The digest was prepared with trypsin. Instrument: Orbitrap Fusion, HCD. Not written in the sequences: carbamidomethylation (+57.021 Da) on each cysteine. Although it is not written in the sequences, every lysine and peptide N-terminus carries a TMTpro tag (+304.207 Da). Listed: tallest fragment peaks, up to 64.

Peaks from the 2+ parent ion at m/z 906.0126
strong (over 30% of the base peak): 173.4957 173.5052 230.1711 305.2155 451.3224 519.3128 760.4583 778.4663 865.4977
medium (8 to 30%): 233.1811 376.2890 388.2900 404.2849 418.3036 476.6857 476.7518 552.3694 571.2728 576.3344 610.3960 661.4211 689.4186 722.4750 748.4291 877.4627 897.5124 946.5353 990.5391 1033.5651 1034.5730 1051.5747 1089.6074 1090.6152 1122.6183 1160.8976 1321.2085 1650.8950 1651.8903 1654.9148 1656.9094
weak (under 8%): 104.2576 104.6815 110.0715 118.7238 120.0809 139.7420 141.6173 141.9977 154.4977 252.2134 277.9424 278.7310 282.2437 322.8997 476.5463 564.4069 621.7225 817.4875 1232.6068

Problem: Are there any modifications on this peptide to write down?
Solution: No modification to report.

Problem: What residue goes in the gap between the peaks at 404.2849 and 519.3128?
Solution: The gap equals 115.0279 and corresponds to aspartate (D), which has a residue mass of 115.0269.

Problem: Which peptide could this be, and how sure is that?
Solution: VDGIAWSPETK (firm)

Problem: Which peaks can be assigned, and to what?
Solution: tag ion 305.2155, a1 376.2890, b1 404.2849, y1 451.3224, b2 519.3128, y2 552.3694, b3 576.3344, a4 661.4211, b4 689.4186, b5 760.4583, y4 778.4663, y5 865.4977, prec-NH3^2+ 897.5124, b6 946.5353, b7 1033.5651, b7 13C 1034.5730, y6 1051.5747, y7 1122.6183

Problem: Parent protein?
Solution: Nucleoporin Nup37 (Nup37, Q9CWU9), residues 75 to 85.

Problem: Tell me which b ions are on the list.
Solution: b1, b2, b3, b4, b5, b6 and b7.